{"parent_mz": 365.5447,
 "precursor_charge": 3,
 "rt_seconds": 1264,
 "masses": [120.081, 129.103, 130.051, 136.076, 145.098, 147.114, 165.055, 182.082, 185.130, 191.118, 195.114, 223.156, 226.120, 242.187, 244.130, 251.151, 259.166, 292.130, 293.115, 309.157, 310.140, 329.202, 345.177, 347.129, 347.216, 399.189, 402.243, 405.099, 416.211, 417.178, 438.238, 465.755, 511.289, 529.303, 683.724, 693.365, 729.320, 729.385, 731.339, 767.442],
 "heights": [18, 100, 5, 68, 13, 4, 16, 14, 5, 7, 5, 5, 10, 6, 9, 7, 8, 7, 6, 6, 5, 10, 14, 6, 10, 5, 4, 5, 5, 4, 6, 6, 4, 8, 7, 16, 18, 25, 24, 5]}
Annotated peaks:
182.082	y1 +Y
310.140	y2 +Q
438.238	y3 +K
416.211	b4
329.202	b6++ +KL
292.130	y2-H2O
293.115	y2-NH3
399.189	b4-NH3
136.076	immonium Y
Putative peptide: KTADKLKQY
Posterior probability: 98%
Chemical formula: C49H83N13O15
Calculated mass: 1093.6132 Da
Precursor mass error: -0.8 ppm
Explained intensity: 25%
From protein: Arf-GAP with SH3 domain, ANK repeat and PH domain-containing protein 1 (ASAP1, Q9ULH1)
Species: Homo sapiens
Precursor neutral mass: 1093.612 Da

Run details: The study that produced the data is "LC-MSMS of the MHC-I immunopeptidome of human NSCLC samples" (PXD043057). Biological source: Homo sapiens. Recorded for this sample: material: lung tumor tissue; clinical group: non-small cell lung carcinoma; extract: MHC class I immunoprecipitation (W6/32), eluted peptides. Digestion protocol: none (no protease). MS instrument: orbitrap.